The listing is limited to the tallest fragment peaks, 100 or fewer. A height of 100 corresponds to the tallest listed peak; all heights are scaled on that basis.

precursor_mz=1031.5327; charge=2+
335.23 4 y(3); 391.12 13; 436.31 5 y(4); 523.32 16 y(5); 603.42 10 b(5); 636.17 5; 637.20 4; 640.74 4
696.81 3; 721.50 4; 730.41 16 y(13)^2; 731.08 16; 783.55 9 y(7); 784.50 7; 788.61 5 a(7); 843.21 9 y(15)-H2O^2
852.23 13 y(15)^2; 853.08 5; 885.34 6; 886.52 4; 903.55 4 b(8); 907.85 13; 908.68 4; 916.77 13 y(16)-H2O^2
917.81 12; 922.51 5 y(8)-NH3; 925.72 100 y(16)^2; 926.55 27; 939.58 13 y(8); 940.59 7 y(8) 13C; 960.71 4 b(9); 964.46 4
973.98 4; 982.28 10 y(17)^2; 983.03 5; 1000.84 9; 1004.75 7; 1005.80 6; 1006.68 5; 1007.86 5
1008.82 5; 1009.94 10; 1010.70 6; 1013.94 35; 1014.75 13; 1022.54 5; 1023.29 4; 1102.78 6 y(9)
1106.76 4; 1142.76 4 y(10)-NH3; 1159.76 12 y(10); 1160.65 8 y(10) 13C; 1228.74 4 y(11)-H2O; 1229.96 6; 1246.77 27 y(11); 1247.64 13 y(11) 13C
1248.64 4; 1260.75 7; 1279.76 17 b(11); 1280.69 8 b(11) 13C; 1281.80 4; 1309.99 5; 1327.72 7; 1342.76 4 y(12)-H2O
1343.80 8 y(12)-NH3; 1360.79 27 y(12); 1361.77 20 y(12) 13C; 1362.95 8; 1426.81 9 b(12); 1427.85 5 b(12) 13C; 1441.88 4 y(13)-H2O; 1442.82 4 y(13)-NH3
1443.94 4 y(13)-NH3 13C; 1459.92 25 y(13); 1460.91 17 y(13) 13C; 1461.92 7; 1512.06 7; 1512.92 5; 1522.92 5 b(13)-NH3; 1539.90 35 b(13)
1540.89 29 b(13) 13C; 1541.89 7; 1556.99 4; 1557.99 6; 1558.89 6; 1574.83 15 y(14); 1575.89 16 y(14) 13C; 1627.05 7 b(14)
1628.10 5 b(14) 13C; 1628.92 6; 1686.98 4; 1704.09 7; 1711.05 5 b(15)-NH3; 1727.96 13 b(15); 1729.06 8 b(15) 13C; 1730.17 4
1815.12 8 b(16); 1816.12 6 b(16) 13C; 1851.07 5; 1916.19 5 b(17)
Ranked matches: {"VIFQDVNSGYRFLSTSTK": "99%"}
Modified residues: none; Elemental formula: C93H144N24O29; Precursor error: -1.1 ppm; Share of listed intensity explained: 63%; Bonds covered: 17 of 17; Residues whose order the peaks leave open: none

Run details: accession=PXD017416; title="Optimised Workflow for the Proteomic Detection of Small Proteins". The material is from Bacillus subtilis subsp. subtilis str. 168. Conditions of this sample: strain: 168 trp+; material: cells (intracellular proteins); extract: Lys-C digest; method: LTQ Orbitrap Elite, CID. The technique used to fragment the peptides was CID. Fragment masses are of low resolution, good to about 0.5 m/z.